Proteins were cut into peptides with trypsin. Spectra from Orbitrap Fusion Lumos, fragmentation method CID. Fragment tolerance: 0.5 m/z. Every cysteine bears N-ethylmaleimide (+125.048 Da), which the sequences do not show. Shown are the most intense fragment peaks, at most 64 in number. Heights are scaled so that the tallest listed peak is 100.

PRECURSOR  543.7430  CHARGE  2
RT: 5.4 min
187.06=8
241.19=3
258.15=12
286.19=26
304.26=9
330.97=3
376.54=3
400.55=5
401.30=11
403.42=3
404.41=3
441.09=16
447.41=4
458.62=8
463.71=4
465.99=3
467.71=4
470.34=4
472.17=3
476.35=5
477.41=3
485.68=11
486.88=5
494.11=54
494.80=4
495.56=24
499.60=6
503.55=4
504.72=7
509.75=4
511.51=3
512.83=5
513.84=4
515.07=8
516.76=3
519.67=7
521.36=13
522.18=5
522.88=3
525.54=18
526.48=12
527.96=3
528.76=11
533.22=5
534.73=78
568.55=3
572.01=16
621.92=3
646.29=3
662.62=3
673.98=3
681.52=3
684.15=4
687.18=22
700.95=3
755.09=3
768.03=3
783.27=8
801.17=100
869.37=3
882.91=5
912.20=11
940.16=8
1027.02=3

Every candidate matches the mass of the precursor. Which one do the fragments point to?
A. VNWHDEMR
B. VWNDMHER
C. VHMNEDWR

It is B, VWNDMHER.

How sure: near certain
Explained peaks: 441.09 [y3] | 572.01 [y4] | 687.18 [y5] | 801.17 [y6] | 401.30 [y6(2+)] | 494.11 [y7(2+)] | 515.07 [b4] | 912.20 [b7] | 258.15 [a2] | 534.73 [precursor-H2O(2+)]